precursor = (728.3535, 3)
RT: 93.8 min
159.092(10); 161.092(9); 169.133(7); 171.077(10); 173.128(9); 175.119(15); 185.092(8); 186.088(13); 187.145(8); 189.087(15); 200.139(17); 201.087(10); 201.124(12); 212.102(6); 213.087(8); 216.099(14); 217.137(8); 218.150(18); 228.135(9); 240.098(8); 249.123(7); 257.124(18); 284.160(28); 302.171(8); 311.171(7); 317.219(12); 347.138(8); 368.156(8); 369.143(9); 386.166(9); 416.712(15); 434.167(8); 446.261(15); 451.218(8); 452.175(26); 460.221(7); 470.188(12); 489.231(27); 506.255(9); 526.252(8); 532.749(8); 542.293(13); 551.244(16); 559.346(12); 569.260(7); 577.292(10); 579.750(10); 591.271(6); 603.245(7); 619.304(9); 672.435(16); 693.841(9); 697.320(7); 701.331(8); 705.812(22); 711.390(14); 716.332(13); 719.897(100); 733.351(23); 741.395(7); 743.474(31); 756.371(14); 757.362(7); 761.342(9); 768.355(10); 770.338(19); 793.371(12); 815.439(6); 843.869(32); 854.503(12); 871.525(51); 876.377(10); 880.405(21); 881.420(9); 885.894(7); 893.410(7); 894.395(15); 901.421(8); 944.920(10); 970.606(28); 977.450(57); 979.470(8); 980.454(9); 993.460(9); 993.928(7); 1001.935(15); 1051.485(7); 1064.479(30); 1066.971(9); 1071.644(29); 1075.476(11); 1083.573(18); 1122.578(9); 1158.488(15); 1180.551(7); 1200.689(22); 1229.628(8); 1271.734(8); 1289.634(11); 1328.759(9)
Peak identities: 506.255 -> y5, 577.292 -> y6 +A, 793.371 -> y8 +SE, 880.405 -> y9 +S, 977.450 -> y10 +P, 489.231 -> y10(2+), 1064.479 -> y11 +S, 532.749 -> y11(2+), 733.351 -> b6, 603.245 -> b5-NH3, 716.332 -> b6-NH3
Assignment: QNYVDLVSSLSPSSEASSQGK
Confidence in the match: good, 90%
Modifications: none
Chemical formula: C91H147N25O37
Calculated mass: 2182.0390 Da
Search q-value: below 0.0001

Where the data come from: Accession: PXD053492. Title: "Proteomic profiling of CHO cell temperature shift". Material from Cricetulus griseus was analysed. Sample details: strain: CHO-K1 (monoclonal antibody producing); material: cells; medium: SFM-II; treatment: 37 °C (no shift). Proteins were cut into peptides with trypsin. Spectra from Orbitrap Eclipse, fragmentation method HCD.